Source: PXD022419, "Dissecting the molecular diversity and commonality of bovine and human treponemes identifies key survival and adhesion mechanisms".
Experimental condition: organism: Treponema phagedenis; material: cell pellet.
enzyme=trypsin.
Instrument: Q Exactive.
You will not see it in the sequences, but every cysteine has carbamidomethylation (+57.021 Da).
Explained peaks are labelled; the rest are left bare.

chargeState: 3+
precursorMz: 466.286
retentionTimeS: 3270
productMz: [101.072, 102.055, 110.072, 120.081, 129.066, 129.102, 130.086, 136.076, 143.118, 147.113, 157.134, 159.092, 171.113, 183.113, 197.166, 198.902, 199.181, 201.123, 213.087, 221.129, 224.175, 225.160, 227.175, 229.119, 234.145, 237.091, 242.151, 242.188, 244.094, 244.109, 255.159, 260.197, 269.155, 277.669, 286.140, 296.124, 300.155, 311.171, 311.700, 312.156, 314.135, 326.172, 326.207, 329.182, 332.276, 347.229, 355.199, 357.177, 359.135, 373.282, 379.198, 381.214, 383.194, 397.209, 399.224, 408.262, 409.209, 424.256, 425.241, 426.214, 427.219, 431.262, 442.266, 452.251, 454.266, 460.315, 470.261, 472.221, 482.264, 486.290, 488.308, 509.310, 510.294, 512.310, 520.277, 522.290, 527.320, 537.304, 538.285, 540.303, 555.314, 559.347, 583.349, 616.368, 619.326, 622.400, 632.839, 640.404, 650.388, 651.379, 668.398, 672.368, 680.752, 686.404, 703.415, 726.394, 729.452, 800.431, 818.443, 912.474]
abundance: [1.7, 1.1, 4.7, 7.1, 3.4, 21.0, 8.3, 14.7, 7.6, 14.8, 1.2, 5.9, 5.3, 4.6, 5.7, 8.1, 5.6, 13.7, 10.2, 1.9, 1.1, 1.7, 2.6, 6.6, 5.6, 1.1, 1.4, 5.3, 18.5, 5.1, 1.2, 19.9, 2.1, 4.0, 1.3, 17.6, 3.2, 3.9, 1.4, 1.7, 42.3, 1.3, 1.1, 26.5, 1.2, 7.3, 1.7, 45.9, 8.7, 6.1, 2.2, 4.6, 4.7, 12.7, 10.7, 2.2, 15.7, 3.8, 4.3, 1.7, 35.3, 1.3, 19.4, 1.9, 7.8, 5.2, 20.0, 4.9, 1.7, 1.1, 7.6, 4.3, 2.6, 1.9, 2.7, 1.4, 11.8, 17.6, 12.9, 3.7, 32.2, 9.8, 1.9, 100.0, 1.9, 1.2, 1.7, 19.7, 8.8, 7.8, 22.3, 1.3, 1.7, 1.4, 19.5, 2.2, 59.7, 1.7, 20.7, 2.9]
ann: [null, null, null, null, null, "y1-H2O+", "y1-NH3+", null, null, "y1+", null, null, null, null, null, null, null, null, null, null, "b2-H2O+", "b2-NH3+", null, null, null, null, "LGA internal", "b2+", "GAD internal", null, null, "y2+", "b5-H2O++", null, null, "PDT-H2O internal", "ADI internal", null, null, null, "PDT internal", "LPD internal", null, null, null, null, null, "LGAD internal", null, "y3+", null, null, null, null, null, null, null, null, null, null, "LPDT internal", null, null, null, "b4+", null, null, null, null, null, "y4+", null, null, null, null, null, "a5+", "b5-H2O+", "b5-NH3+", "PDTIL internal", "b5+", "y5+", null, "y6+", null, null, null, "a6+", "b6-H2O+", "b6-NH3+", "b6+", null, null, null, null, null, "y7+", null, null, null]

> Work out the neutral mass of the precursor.
1395.836 Da, i.e. (m/z − 1.00728) × 3.

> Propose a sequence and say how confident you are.
KLPDTILGADIIK (near certain)

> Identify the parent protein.
Pyrrolidone-carboxylate peptidase (pcp, A0A0B7GRI8, Treponema phagedenis), residues 25 to 37.